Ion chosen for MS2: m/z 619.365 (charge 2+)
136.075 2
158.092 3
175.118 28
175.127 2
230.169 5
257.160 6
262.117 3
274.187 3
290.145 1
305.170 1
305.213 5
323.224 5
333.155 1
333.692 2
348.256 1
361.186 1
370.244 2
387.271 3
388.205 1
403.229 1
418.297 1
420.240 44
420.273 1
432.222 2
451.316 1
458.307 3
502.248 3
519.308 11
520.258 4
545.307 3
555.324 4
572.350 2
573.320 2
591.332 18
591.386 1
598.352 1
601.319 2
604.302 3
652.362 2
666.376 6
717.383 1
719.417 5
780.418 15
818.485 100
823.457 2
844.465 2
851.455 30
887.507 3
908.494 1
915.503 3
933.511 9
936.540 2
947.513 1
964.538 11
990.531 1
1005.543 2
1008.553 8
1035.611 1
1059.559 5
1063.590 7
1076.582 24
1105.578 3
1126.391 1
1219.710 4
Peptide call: [TMTpro]-N[Deamidated]VFNALVR
Confidence: 99%
Mods: a TMTpro tag on the N-terminus and deamidation on N1; Formula: C50[13C]7H93N13[15N]2O15; Explained intensity: 68%; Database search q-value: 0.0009; Protein: Mitochondrial 2-oxoglutarate/malate carrier protein (Slc25a11, Q9CR62); Precursor neutral mass: 1236.715 Da
Explained peaks: y7 at 818.485; b1 at 420.240; b5 at 851.455; y1 at 175.118; b4 at 780.418; b6 at 964.538; b2 at 519.308; y2-NH3 at 257.160; b3 at 666.376; y6 at 719.417; whole tag at 305.213; y5-NH3 at 555.324; y1-NH3 at 158.092; internal-FN at 262.117; y4 at 458.307; y3 at 387.271; y2 at 274.187; a6 at 936.540; y5 at 572.350; internal-VFNA at 432.222; y3-NH3 at 370.244; a5 at 823.457; b6-NH3 at 947.513; internal-FNA at 333.155; internal-VFN at 361.186

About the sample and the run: The sample comes from Mus musculus. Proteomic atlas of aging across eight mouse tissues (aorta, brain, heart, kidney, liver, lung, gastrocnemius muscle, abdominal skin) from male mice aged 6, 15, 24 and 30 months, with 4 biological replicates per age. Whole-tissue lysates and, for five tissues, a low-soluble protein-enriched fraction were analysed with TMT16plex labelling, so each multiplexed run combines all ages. For digestion, trypsin was used. What were the spectra measured on? Orbitrap Fusion Lumos.